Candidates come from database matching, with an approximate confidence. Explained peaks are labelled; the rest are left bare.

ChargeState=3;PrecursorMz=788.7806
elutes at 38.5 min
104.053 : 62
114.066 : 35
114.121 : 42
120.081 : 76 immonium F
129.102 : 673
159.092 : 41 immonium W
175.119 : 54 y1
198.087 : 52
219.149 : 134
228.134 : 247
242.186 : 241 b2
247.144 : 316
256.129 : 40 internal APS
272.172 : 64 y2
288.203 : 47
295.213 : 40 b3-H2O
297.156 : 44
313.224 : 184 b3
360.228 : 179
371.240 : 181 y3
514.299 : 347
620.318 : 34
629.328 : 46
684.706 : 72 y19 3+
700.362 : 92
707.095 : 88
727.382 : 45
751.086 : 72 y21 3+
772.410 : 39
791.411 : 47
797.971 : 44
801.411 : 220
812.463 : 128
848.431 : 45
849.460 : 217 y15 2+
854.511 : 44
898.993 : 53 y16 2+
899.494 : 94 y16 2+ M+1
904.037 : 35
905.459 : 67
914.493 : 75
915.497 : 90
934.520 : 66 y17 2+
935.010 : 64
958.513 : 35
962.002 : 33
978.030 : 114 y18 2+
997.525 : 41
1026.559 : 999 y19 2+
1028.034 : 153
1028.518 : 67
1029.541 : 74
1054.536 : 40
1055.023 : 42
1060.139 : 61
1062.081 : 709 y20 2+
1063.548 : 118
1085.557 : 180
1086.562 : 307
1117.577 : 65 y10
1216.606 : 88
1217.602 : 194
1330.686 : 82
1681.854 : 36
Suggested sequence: IKAPSAVPLRVDFAGGWLDVPR - fairly high
Modifications: none
Chemical formula: C110H174N30O28
Precursor error: +3.6 ppm
Protein's organism: Akkermansia muciniphila
Probable co-eluting peptide: VFLMGNLTADPELR [z=2] - b2 at 247.144 | y2 at 288.203 | b3 at 360.228 | y4 at 514.299 | y5 at 629.328 | y6 at 700.362 | y7 at 801.411 | y8 at 914.493 | y10 at 1085.557 | y11 at 1216.606

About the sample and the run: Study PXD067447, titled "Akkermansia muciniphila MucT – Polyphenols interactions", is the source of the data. The sample was obtained from Akkermansia muciniphila ATCC BAA-835. Recorded for this sample: strain: MucT (ATCC BAA-835); material: cells; medium: basal medium; treatment: vehicle control; time: 12 h. Digestion was done with trypsin. Setup: Orbitrap Exploris 480, HCD.